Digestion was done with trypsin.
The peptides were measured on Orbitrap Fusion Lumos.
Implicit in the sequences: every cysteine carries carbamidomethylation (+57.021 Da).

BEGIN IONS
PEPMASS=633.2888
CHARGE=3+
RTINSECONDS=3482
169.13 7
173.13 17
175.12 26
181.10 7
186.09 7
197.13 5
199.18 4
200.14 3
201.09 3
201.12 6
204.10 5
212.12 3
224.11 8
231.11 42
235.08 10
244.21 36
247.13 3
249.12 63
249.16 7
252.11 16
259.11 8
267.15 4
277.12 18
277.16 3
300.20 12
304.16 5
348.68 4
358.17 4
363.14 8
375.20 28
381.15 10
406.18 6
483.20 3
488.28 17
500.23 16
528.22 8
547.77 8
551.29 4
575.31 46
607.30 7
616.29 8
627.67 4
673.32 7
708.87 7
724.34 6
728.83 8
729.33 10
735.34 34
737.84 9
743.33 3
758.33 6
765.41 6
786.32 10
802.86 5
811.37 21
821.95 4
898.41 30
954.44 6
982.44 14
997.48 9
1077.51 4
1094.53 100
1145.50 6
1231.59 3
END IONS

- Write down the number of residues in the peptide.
  Residues: 15.

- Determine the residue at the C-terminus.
  Arginine [R].

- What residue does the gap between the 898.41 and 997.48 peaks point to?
  The spacing comes out at 99.07. That corresponds to valine (V), residue mass 99.07.

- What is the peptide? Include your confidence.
  EFFENHPVYCSIAER - 99%

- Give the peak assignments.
  * 169.13 = PV-CO internal
* 173.13 = SI-CO internal
* 175.12 = y(1)
* 197.13 = PV internal
* 201.09 = AE internal
* 201.12 = SI internal
* 224.11 = NH-CO internal
* 249.12 = a(2)
* 252.11 = NH internal
* 259.11 = b(2)-H2O
* 277.12 = b(2)
* 304.16 = y(2)
* 358.17 = y(3)-NH3
* 363.14 = ENH-H2O internal
* 375.20 = y(3)
* 381.15 = ENH internal
* 406.18 = b(3)-H2O
* 488.28 = y(4)
* 528.22 = FENH internal
* 547.77 = y(9)^2
* 575.31 = y(5)
* 607.30 = y(10)-H2O^2
* 616.29 = y(10)^2
* 673.32 = y(11)^2
* 728.83 = y(12)-H2O^2
* 729.33 = y(12)-NH3^2
* 735.34 = y(6)
* 737.84 = y(12)^2
* 786.32 = b(6)-H2O
* 802.86 = y(13)-NH3^2
* 811.37 = y(13)^2
* 898.41 = y(7)
* 982.44 = b(8)-H2O
* 997.48 = y(8)
* 1077.51 = y(9)-NH3
* 1094.53 = y(9)
* 1145.50 = b(9)-H2O
* 1231.59 = y(10)